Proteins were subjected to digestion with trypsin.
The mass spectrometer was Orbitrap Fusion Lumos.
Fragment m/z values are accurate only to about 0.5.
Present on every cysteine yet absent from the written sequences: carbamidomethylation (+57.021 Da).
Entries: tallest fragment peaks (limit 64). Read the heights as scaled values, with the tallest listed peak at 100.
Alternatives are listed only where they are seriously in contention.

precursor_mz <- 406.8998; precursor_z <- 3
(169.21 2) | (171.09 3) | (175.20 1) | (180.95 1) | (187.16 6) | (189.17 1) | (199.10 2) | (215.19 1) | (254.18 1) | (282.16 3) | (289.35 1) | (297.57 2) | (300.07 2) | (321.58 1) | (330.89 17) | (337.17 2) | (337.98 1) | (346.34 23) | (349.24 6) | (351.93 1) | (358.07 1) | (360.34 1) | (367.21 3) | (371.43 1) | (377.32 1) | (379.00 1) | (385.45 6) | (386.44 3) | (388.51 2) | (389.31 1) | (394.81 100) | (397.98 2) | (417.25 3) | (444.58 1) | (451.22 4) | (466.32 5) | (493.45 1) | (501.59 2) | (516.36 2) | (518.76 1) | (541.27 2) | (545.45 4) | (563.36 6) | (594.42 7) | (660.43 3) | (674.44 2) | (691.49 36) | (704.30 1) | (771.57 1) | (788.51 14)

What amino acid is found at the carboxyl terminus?
Lysine, written K.

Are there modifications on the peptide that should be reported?
No, there is none to report.

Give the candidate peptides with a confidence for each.
ESTIPPKYRK
Reliability: firm, 99%

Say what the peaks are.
[(300.07, "b3-18"), (346.34, "y5^2+"), (394.81, "y6^2+"), (451.22, "y7^2+"), (466.32, "y3"), (545.45, "y9^2+"), (594.42, "y4"), (691.49, "y5"), (788.51, "y6")]

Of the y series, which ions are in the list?
y3, y4, y5, y6, y7 and y9.

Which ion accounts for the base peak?
Ion y6^2+ is the peak at m/z 394.81: the last 6 residues (PPKYRK), charge 2+.

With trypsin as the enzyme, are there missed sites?
Cleavage did not occur after K7 and R9; the total is 2.

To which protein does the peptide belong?
Calpastatin (CAST, A0A6J0TK89), residues 310 to 319.